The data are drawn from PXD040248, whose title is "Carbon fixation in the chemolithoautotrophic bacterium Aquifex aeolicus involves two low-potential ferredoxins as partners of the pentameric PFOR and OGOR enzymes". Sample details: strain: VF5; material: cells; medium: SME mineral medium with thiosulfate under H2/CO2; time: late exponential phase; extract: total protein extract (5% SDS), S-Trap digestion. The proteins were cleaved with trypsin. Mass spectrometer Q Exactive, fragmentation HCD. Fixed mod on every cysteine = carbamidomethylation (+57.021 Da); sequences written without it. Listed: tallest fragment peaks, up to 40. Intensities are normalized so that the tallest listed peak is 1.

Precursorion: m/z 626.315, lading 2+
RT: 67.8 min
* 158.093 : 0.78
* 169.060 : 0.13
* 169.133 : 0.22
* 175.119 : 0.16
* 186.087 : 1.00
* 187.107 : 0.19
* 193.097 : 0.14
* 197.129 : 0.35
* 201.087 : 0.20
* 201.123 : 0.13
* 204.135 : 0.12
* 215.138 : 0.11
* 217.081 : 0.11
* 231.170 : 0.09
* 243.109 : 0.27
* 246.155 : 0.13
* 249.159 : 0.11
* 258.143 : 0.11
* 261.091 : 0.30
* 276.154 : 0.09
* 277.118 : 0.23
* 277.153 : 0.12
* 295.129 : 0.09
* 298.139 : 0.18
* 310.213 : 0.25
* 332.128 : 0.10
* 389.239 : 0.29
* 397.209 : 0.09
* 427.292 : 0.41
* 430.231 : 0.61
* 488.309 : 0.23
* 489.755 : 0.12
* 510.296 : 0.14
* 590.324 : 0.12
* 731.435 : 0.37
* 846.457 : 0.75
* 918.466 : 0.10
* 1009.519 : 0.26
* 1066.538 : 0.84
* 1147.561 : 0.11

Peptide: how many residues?
12 residues.

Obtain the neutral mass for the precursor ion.
From (m/z − 1.00728) × 2 we get 1250.615 Da.

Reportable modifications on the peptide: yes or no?
Nope.

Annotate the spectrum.
186.087  b2
1066.538  y10
158.093  a2
846.457  y8
731.435  y7
389.239  y3
243.109  b3
1009.519  y9
488.309  y4
187.107  internal SV
169.060  b2-NH3
258.143  y2-H2O
276.154  y2

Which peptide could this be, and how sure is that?
  NAGYDGSVVLEK (confident)